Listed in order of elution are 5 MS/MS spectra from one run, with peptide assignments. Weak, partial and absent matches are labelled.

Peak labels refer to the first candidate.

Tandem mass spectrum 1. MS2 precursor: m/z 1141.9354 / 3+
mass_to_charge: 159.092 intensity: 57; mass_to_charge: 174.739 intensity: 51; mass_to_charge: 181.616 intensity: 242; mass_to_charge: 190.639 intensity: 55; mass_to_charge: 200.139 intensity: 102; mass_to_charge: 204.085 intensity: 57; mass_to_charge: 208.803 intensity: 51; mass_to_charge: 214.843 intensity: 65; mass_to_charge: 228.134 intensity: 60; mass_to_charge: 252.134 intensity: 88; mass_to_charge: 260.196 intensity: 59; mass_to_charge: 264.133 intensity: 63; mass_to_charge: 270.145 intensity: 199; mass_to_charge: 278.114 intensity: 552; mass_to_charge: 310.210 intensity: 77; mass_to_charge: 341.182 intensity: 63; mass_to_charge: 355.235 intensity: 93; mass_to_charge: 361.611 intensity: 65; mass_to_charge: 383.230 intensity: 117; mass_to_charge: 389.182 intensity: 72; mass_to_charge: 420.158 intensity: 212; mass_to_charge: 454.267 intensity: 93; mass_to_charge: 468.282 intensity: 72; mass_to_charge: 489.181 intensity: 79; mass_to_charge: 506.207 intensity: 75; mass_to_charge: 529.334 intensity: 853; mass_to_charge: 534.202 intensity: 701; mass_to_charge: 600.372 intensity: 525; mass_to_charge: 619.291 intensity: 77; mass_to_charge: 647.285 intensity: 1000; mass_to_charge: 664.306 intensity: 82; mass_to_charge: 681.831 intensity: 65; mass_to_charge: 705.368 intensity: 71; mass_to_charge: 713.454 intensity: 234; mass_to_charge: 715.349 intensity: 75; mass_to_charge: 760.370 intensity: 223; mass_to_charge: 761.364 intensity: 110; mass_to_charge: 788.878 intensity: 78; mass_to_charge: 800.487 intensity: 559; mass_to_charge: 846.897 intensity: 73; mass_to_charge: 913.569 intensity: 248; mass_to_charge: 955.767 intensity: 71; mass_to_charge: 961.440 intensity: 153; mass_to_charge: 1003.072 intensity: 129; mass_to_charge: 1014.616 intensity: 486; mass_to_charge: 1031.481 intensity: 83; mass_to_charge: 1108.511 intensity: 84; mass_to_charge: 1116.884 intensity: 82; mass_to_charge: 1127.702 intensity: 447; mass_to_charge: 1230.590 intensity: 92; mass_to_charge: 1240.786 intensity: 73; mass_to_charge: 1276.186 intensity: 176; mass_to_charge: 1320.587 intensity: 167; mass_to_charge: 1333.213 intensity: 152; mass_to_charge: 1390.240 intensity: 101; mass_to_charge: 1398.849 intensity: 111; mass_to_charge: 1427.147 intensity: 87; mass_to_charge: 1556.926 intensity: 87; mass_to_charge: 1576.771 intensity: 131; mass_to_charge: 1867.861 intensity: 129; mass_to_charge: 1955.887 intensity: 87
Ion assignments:
NL-CO internal	200.139
NL internal	228.134
APT-H2O internal	252.134
y(2)	260.196
APT internal	270.145
YN internal	278.114
APTA internal	341.182
LAPT internal	383.230
b(3)	420.158
a(4)	506.207
y(5)	529.334
b(4)	534.202
y(6)	600.372
a(5)	619.291
b(5)	647.285
y(7)	713.454
b(6)	760.370
y(8)	800.487
y(9)	913.569
b(8)	961.440
y(19)(2+)	1003.072
y(10)	1014.616
y(11)	1127.702
y(12)	1240.786
b(12)	1320.587
y(14)	1398.849
y(16)	1556.926
b(16)	1867.861
Proposed peptide: C[Pyro-carbamidomethyl]IYNLLNSSSNAVRYESAGTLITLSLAPTAIK - moderate

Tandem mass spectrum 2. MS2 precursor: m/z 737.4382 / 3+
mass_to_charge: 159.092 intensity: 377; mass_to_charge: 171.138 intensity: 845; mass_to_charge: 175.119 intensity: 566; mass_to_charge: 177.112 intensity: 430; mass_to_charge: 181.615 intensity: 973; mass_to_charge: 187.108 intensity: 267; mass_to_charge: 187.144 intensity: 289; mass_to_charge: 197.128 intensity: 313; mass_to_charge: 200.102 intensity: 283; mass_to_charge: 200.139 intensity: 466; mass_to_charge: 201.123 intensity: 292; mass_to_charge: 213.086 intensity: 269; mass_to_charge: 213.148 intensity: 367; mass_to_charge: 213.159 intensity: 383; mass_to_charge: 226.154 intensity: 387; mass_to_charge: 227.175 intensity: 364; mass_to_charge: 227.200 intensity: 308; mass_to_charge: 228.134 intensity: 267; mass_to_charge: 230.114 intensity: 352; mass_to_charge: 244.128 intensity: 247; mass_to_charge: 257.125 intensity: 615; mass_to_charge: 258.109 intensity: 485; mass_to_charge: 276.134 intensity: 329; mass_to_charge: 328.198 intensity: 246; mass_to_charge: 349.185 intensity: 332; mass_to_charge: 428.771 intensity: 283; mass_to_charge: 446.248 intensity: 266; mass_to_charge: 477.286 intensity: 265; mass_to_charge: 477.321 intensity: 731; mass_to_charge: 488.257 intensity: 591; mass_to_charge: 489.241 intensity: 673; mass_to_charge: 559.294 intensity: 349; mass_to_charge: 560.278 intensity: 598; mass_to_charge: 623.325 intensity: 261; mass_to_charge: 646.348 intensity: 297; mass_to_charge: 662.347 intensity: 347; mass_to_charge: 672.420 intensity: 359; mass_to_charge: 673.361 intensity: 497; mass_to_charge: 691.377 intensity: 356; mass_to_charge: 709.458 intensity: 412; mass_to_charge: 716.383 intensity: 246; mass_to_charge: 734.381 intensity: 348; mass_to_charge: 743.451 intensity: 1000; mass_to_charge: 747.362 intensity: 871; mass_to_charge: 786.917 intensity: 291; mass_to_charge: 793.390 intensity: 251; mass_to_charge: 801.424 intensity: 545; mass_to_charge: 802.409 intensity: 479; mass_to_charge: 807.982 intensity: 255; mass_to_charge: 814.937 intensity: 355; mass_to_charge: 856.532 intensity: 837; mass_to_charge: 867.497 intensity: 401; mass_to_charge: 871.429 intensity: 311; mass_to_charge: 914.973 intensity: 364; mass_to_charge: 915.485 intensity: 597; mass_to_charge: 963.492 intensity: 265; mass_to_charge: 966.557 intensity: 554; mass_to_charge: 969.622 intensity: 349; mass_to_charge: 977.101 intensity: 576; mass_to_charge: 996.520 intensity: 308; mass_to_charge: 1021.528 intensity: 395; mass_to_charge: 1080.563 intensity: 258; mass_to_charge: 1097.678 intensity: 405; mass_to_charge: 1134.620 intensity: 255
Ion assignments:
y(1)	175.119
a(2)	230.114
b(2)	258.109
y(6)-NH3(2+)	328.198
y(8)(2+)	428.771
y(6)	672.420
y(7)	743.451
y(15)(2+)	807.982
y(8)	856.532
b(8)	867.497
b(9)	966.557
y(9)	969.622
y(18)(2+)	977.101
y(10)	1097.678
Proposed peptide: [Carbamidomethyl]-AEPKLVTAVFQILAAQLKGR - weak; or AE[Carbamidomethyl]PKLVTAVFQILAAQLKGR - very weak
Positional isomers that this scan does not fully resolve.

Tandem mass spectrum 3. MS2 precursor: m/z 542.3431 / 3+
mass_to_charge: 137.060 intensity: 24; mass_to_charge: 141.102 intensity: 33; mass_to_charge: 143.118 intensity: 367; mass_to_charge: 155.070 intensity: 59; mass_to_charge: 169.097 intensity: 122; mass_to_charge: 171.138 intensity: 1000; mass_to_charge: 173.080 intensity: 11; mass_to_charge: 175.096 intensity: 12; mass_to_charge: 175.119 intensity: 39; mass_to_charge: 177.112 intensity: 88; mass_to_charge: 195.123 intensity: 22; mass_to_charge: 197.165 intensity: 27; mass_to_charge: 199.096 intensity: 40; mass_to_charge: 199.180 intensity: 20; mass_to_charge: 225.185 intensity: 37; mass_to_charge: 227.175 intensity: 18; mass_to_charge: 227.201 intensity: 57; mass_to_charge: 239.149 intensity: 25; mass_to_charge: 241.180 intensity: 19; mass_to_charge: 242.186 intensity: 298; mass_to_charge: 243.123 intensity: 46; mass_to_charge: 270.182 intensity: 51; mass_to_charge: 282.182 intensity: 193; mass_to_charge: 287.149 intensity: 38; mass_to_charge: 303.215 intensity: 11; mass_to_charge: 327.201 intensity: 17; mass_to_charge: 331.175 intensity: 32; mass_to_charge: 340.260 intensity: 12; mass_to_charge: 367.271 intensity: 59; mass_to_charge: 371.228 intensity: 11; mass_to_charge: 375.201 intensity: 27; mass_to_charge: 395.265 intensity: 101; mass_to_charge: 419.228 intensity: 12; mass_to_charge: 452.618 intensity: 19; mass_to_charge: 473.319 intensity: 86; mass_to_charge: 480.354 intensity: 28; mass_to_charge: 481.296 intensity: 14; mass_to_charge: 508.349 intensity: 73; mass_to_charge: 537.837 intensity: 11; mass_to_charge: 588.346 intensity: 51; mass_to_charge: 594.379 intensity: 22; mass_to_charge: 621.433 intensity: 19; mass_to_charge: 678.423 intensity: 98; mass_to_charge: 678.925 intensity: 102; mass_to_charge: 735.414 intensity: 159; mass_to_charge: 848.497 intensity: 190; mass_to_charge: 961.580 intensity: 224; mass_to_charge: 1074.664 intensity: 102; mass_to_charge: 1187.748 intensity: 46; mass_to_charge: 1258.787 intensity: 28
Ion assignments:
PA-CO internal	141.102
a(1)	143.118
PA internal	169.097
y(1)	175.119
LI-CO internal	199.180
LI internal	227.175
a(2)	242.186
b(2)	270.182
PAL internal	282.182
y(2)	303.215
LIL internal	340.260
PALI internal	395.265
y(12)(3+)	452.618
y(4)	473.319
y(8)(2+)	481.296
PALIL internal	508.349
y(9)(2+)	537.837
y(5)	588.346
y(10)(2+)	594.379
PALILL internal	621.433
y(12)(2+)	678.423
y(12)(2+) iso1	678.925
y(6)	735.414
y(7)	848.497
y(8)	961.580
y(9)	1074.664
y(10)	1187.748
y(11)	1258.787
Proposed peptide: [Carbamidomethyl]-IVPALILLFDGLKR - moderate

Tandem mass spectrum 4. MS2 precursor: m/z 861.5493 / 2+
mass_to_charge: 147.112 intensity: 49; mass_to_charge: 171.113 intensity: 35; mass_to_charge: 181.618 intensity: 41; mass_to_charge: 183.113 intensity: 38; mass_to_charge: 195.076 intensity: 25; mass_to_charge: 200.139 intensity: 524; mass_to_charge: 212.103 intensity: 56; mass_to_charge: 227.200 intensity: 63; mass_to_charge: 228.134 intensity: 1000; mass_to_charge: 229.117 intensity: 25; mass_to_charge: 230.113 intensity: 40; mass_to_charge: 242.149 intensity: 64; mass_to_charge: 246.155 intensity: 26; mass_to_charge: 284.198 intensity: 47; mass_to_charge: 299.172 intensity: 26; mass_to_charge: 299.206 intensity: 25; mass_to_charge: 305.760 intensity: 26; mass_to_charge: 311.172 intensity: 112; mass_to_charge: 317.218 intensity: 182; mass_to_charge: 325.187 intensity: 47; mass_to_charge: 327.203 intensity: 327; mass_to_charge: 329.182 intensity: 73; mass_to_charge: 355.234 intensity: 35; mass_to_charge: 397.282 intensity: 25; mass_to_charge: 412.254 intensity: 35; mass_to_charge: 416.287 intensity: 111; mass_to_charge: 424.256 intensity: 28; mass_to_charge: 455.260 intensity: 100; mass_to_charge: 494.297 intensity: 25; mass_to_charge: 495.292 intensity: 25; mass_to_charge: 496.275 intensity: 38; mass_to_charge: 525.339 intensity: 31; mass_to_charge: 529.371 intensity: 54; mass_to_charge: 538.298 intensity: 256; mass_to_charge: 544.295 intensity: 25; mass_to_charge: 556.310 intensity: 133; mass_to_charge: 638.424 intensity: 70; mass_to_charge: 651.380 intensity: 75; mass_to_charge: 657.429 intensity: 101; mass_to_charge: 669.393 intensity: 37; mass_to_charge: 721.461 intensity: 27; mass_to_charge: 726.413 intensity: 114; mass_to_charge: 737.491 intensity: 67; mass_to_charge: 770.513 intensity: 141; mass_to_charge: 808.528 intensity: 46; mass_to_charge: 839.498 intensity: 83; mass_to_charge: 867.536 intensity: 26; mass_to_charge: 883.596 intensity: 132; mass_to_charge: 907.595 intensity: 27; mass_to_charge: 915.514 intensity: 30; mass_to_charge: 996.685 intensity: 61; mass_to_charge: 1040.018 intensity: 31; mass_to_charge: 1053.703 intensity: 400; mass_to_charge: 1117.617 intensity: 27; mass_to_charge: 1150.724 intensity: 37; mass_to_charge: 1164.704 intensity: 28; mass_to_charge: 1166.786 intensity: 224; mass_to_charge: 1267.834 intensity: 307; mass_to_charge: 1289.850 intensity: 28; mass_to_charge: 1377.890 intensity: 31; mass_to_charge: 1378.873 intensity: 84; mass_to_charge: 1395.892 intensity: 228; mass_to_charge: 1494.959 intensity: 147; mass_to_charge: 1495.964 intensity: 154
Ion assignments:
y(1)	147.112
AV internal	171.113
a(2)	200.139
QT-H2O internal	212.103
b(2)	228.134
QT internal	230.113
LQ internal	242.149
LGL internal	284.198
AVQ internal	299.172
a(3)	299.206
VQT-H2O internal	311.172
y(3)	317.218
b(3)	327.203
VQT internal	329.182
LLQ internal	355.234
LGLL internal	397.282
QLVA internal	412.254
y(4)	416.287
b(4)	455.260
y(5)	529.371
b(5)-H2O	538.298
b(5)	556.310
b(6)-H2O	651.380
y(6)	657.429
b(6)	669.393
b(7)	726.413
y(7)	770.513
b(8)	839.498
y(8)	883.596
y(9)	996.685
y(10)	1053.703
y(11)	1166.786
y(12)	1267.834
y(13)-H2O	1377.890
y(13)-NH3	1378.873
y(13)	1395.892
y(14)	1494.959
y(14) iso1	1495.964
Proposed peptide: [Carbamidomethyl]-VAVQTLGLLLQLVAVK - moderate

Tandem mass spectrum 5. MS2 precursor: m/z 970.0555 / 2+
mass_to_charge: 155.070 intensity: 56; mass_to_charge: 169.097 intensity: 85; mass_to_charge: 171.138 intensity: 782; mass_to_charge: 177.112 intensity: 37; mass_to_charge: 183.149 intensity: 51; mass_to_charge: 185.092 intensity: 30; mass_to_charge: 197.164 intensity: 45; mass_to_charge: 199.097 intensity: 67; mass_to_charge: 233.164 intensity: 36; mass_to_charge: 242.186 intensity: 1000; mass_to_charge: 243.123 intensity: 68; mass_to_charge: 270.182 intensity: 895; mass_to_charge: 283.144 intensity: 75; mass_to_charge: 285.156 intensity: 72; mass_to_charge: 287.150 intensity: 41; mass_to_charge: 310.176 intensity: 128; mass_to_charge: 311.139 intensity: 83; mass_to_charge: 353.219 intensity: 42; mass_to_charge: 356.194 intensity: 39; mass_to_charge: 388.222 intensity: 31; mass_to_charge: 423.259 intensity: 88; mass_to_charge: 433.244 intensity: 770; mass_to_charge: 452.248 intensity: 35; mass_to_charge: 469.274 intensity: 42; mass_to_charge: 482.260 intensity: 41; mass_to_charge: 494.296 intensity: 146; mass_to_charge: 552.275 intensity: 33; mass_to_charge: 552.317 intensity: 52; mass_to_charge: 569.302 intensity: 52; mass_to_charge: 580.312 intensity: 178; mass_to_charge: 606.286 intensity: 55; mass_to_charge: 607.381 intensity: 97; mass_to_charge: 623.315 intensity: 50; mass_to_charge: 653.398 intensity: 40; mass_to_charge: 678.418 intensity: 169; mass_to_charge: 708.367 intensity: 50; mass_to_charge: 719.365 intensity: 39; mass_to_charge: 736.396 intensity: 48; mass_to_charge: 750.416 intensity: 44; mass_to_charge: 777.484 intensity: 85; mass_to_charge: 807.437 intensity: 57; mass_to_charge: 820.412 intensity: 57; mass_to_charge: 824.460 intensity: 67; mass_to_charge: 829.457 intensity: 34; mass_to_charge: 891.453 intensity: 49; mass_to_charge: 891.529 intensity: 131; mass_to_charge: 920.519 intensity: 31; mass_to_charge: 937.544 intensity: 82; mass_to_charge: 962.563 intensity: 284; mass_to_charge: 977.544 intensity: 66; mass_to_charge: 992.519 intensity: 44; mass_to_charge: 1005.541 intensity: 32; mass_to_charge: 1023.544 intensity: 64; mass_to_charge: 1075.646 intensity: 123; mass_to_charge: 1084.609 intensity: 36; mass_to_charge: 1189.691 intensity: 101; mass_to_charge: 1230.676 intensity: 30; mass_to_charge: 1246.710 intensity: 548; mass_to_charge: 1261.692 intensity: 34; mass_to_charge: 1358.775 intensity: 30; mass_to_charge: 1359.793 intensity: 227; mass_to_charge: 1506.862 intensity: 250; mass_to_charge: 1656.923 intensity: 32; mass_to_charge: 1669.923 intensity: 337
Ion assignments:
a(2)	242.186
b(2)	270.182
YF-CO internal	283.144
LGN internal	285.156
y(2)	310.176
YF internal	311.139
GNLA internal	356.194
y(3)	423.259
b(3)	433.244
y(4)	494.296
a(4)	552.317
b(4)	580.312
y(5)	607.381
y(6)	678.418
b(6)	750.416
y(7)	777.484
y(8)	891.529
y(9)	962.563
b(8)	977.544
y(10)	1075.646
y(11)	1189.691
y(12)	1246.710
b(11)	1261.692
y(13)	1359.793
y(14)	1506.862
y(15)	1669.923
Proposed peptide: [Carbamidomethyl]-IVYFLGNLANVALALYK - moderate

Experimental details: Biological source: Drosophila melanogaster. Sample details: material: ovary; genotype: transgenic Zucchini-TurboID; treatment: bait: Zucchini-TurboID; extract: streptavidin-enriched biotinylated peptides. enzyme=trypsin. Run on Orbitrap Eclipse, fragmented with HCD.